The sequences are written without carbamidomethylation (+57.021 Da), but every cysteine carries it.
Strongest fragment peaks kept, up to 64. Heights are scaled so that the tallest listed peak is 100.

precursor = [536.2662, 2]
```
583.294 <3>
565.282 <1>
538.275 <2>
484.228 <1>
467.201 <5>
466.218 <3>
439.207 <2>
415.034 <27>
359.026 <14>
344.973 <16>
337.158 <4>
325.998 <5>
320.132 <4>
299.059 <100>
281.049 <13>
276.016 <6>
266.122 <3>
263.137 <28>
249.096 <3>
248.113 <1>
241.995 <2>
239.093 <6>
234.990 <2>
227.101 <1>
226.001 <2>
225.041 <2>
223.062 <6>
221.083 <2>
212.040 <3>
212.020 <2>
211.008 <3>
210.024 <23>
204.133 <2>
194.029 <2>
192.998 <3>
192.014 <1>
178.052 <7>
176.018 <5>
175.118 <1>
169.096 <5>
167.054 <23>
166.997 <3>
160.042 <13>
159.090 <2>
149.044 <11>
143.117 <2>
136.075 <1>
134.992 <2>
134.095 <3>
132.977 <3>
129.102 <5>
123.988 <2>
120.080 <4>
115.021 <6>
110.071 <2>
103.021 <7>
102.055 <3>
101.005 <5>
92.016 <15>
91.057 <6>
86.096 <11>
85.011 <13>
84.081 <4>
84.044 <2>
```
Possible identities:
* QHAFVPEPF - 75%
What each peak is: 263.14 -> y2; 266.12 -> b2; 337.16 -> b3; 484.23 -> b4; 583.29 -> b5; 248.11 -> b2-H2O; 249.10 -> b2-NH3; 320.13 -> b3-NH3; 466.22 -> b4-H2O; 467.20 -> b4-NH3; 565.28 -> b5-H2O; 84.04 -> immonium E-H2O; 102.06 -> immonium E; 110.07 -> immonium H; 120.08 -> immonium F

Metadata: Taxonomy: Homo sapiens. Sample conditions: material: eccrine sweat; clinical group: healthy. Cleaved with trypsin. Mass spectrometer used: Q Exactive Plus. The peak lists were processed by MaxQuant, which moves fragments of known charge to their 1+ m/z.